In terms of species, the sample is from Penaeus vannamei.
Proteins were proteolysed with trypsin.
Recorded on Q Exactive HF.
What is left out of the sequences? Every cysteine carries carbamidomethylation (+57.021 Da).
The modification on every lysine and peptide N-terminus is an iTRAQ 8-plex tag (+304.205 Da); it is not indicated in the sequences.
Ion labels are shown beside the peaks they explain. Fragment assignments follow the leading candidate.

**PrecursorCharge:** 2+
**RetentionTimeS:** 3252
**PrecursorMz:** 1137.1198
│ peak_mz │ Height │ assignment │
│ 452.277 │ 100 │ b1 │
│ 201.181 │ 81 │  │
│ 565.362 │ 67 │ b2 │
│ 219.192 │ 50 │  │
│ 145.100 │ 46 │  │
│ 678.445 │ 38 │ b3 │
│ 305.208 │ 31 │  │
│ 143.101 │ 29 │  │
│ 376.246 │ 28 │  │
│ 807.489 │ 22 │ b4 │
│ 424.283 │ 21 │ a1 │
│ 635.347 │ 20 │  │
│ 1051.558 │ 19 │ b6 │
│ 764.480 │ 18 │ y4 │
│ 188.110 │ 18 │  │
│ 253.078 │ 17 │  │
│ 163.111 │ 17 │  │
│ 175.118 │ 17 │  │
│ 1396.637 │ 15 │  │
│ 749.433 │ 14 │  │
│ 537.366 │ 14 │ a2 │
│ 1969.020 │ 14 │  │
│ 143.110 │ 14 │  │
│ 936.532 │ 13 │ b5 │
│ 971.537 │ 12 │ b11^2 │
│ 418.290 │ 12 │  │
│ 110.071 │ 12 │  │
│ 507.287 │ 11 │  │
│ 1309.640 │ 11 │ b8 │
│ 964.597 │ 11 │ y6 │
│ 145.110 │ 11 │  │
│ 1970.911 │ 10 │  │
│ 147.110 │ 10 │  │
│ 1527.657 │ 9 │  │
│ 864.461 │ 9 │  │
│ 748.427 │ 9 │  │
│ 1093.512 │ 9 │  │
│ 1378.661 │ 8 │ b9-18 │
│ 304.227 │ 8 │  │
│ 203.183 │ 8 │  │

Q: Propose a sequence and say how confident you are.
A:
1) FLIEEDEESLKAEL, 99%

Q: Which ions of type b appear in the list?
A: b1, b2, b3, b4, b5, b6, b8 and b11.